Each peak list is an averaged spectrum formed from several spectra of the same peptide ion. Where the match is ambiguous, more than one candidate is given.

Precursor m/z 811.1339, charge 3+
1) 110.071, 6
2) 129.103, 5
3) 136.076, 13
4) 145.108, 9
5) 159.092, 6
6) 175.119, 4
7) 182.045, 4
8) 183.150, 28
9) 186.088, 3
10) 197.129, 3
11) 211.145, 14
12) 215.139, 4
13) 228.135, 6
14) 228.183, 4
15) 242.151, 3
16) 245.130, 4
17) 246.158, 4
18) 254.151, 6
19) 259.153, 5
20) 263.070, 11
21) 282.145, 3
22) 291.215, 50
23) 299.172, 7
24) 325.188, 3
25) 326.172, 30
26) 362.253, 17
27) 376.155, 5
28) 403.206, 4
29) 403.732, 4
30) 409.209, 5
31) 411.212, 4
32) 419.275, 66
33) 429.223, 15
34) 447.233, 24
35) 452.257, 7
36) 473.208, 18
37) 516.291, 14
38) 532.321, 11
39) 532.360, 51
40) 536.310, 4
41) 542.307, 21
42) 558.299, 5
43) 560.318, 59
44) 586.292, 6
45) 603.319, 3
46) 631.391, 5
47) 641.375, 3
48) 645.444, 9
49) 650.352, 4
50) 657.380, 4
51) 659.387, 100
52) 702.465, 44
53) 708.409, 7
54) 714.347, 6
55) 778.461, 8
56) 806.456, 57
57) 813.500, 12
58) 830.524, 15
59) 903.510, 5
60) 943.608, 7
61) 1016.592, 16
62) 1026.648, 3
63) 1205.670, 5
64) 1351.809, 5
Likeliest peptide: [iTRAQ4plex]-NSTIVFPLPIDM[Oxidation]LQGIIGAK[iTRAQ4plex], 99%
Mods: an iTRAQ 4-plex tag on the N-terminus, oxidation on M12 and an iTRAQ 4-plex tag on K20
Elemental formula: C106[13C]6H187N25[15N]2O30S
Calculated monoisotopic mass: 2430.3800 Da
Share of listed intensity explained: 85%
Cleavages seen: 16 of 19
Order taken from the database: S2-T3, P9-I10, D11-M12
Ion assignments: 145.108: whole tag; 183.150: int(PL-CO); 186.088: int(QG); 197.129: int(TI-H2O); 211.145: int(PL); 215.139: int(TI); 242.151: int(LQ); 245.130: int(FP); 259.153: b_1; 263.070: int(DM[Oxidation]); 291.215: y_1; 299.172: int(LQG); 326.172: int(PID); 362.253: y_2; 376.155: int(IDM[Oxidation]); 419.275: y_3; 429.223: b_3-H2O; 447.233: b_3; 473.208: int(PIDM[Oxidation]); 532.321: a_4; 532.360: y_4; 536.310: int(PLPID); 542.307: b_4-H2O; 560.318: b_4; 586.292: int(PIDM[Oxidation]L); 631.391: a_5; 641.375: b_5-H2O; 645.444: y_5; 659.387: b_5; 702.465: y_6; 708.409: y_12²⁺; 714.347: int(PIDM[Oxidation]LQ); 778.461: a_6; 806.456: b_6; 830.524: y_7; 903.510: b_7; 943.608: y_8; 1016.592: b_8; 1026.648: y_9-CH4SO; 1205.670: y_10; 1351.809: y_12-CH4SO

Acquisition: Source species: Plasmodium falciparum. Fragmentation by HCD.